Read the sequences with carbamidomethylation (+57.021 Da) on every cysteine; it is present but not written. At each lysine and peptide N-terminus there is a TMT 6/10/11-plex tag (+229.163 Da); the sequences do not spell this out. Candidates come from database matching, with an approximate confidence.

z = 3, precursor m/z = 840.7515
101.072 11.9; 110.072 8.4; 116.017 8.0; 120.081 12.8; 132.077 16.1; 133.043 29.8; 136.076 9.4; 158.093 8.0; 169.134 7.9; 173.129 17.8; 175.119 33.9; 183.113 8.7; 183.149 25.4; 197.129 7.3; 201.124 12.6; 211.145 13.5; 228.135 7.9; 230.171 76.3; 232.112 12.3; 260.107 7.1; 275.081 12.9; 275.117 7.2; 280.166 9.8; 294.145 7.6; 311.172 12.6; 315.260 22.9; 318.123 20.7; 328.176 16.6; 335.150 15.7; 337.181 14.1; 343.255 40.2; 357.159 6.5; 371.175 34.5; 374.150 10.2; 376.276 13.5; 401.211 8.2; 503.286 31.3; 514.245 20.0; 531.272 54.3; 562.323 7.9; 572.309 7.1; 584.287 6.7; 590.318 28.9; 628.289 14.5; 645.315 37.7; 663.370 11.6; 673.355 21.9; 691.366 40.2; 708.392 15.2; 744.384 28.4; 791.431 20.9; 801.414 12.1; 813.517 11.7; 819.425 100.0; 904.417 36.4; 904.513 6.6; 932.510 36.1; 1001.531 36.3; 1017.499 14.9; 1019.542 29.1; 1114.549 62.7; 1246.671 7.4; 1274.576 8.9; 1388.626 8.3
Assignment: LCSTQLSLNCPLCVNPVCR 99%
Mods: only the fixed ones
Calculated mass: 2519.2320 Da
Matched intensity: 88%
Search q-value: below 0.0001
Taxon: Mus musculus
Stretches of unproven order: P16-V17
Assignments: {"y1": 175.119, "y2": 335.150, "y4": 531.272, "y5": 645.315, "y6": 744.384, "y7": 904.417, "y8": 1017.499, "y9": 1114.549, "y10": 1274.576, "y11": 1388.626, "b1": 343.255, "b2": 503.286, "b3": 590.318, "b4": 691.366, "b5": 819.425, "b6": 932.510, "b7": 1019.542, "b9": 1246.671, "y1-NH3": 158.093, "y2-NH3": 318.123, "y4-NH3": 514.245, "y5-NH3": 628.289, "b3-H2O": 572.309, "b4-H2O": 673.355, "b5-H2O": 801.414, "b7-H2O": 1001.531, "a1": 315.260, "a3": 562.323, "a4": 663.370, "a5": 791.431, "a6": 904.513, "internal PV-CO": 169.134, "internal LS-CO": 173.129, "internal LS-H2O": 183.113, "internal PL-CO": 183.149, "internal PV": 197.129, "internal LS": 201.124, "internal PL": 211.145, "internal LN": 228.135, "internal CV-CO": 232.112, "internal CV": 260.107, "internal NC": 275.081, "internal VNP": 311.172, "internal PVC": 357.159, "internal CPL": 371.175, "internal CVN": 374.150, "internal PLCVN": 584.287, "imm(Q)": 101.072, "imm(C(cam))": 133.043, "tag ion": 230.171}

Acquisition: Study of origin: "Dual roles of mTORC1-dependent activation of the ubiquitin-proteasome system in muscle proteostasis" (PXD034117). Species sampled: Mus musculus. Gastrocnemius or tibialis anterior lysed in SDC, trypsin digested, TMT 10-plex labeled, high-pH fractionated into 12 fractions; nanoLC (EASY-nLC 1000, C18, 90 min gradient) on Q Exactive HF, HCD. Sample details: material: skeletal muscle. The protease used was trypsin. What were the spectra measured on? Q Exactive HF.